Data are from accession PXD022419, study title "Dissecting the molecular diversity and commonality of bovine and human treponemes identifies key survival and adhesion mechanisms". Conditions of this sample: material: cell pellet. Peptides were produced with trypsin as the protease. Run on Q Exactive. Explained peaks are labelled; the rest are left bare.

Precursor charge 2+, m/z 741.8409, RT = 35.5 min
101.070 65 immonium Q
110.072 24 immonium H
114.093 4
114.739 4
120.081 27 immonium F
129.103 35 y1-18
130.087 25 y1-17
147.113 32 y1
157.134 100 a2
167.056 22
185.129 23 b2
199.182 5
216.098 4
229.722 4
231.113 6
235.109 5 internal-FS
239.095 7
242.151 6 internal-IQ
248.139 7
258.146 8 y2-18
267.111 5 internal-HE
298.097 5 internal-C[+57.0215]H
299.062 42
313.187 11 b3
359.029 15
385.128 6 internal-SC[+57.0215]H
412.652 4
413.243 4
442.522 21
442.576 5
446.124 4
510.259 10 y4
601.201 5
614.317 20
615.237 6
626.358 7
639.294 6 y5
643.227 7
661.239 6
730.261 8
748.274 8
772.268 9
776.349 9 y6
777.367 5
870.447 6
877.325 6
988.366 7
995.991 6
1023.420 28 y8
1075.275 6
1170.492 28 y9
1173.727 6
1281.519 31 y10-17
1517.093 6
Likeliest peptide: AIQFSC[+57.0215]HESFEK - very high
Modified residues: carbamidomethylation on C6
Molecular formula: C65H95N17O21S
Calculated monoisotopic mass: 1481.6609 Da
Mass error: +4.3 ppm
Share of listed intensity explained: 64%
Cleavages seen: 7 of 11
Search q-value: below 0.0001
From protein: ATP-grasp domain-containing protein (TPHV1_10085, A0A0B7GSD6)
Measured neutral mass: 1481.667 Da
Order taken from the database: A1-I2, S5-C6, S9-E11